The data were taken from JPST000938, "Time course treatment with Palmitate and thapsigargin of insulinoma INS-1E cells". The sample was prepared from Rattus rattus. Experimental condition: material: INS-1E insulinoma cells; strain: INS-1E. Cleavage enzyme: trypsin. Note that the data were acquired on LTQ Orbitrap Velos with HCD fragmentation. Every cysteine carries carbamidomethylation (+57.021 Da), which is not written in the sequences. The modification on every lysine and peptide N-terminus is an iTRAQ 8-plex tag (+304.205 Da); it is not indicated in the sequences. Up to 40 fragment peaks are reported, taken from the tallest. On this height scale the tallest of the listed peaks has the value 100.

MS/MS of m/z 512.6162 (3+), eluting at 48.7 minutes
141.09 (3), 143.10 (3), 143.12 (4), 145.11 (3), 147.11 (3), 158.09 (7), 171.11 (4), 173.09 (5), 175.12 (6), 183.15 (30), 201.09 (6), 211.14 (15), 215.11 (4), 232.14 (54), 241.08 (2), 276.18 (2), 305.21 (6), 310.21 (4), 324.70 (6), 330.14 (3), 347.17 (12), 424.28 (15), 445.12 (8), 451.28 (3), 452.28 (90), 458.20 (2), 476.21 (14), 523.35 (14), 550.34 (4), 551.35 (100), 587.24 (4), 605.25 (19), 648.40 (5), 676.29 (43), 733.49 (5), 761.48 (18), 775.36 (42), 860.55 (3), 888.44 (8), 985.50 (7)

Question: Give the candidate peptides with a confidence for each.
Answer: FVPIVAEEDGR
Confidence in the match: 0.99
Runners-up: -

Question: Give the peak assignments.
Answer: 143.12 = int(VA-CO) | 158.09 = y1-NH3+ | 171.11 = int(VA) | 173.09 = int(AE-CO) | 175.12 = y1+ | 183.15 = int(PI-CO) | 201.09 = int(AE) | 211.14 = int(PI) | 215.11 = y2-NH3+ | 232.14 = y2+ | 305.21 = tag ion | 310.21 = int(VPI) | 330.14 = y3-NH3+ | 347.17 = y3+ | 424.28 = a1+ | 452.28 = b1+ | 458.20 = y4-H2O+ | 476.21 = y4+ | 523.35 = a2+ | 551.35 = b2+ | 587.24 = y5-H2O+ | 605.25 = y5+ | 648.40 = b3+ | 676.29 = y6+ | 733.49 = a4+ | 761.48 = b4+ | 775.36 = y7+ | 860.55 = b5+ | 888.44 = y8+ | 985.50 = y9+